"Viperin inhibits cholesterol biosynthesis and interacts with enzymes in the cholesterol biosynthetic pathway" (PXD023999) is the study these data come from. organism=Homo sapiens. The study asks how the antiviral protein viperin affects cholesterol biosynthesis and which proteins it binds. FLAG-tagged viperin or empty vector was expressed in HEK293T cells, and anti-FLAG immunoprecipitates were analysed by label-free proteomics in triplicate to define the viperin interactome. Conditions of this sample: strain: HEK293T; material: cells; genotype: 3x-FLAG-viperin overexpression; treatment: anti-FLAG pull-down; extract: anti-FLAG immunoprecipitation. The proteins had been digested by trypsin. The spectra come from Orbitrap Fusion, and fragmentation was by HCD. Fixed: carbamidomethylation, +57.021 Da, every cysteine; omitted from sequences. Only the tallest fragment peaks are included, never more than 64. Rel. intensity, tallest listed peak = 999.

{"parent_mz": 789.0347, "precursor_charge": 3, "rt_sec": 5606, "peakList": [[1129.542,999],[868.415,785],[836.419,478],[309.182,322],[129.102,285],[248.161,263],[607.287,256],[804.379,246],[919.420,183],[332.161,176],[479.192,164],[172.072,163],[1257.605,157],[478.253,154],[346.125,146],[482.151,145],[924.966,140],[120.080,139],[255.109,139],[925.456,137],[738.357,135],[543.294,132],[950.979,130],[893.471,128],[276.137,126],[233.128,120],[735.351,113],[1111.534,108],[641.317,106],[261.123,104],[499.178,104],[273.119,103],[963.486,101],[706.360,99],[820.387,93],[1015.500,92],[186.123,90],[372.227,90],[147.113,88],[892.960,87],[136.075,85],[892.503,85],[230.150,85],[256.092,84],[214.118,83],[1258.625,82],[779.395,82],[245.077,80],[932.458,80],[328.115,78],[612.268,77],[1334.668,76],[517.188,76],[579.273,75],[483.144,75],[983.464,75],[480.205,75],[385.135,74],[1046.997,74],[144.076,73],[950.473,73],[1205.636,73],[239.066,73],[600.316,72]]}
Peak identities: 129.102 [y1-H2O]; 136.075 [imm Y]; 144.076 [a2]; 147.113 [y1]; 172.072 [b2]; 230.150 [y2-H2O]; 233.128 [internal PY-CO]; 245.077 [internal ED]; 248.161 [y2]; 255.109 [b3-H2O]; 256.092 [b3-NH3]; 261.123 [internal PY]; 273.119 [b3]; 276.137 [internal M(+15.99)K]; 328.115 [internal TED-H2O]; 332.161 [internal PYA]; 346.125 [internal TED]; 385.135 [b4-NH3]; 478.253 [y4]; 499.178 [b5-H2O]; 517.188 [b5]; 612.268 [b6-H2O]; 641.317 [y5]; 706.360 [y12-CH4SO 2+]; 738.357 [y12 2+]; 804.379 [y6]; 836.419 [y14-CH4SO 2+]; 868.415 [y14 2+]; 892.960 [y15-CH4SO 2+]; 924.966 [y15 2+]; 1046.997 [y17 2+]; 1111.534 [y9-H2O]; 1129.542 [y9]
Suggested sequence: NGTEDLPYAM(+15.99)KPIDYYTETK 99%
Mods: oxidation on M10
Elemental formula: C105H157N23O37S
Error: -0.4 ppm
Matched intensity: 63%
Cleavages seen: 11 of 19
Protein: Sterol-4-alpha-carboxylate 3-dehydrogenase, decarboxylating (NSDHL, Q15738)
Residues: 157-176
Measured neutral mass: 2364.082 Da
Residues the ladder does not order: N1-G2, E4-D5, P7-Y8, A9-K11, P12-D14, T17-E18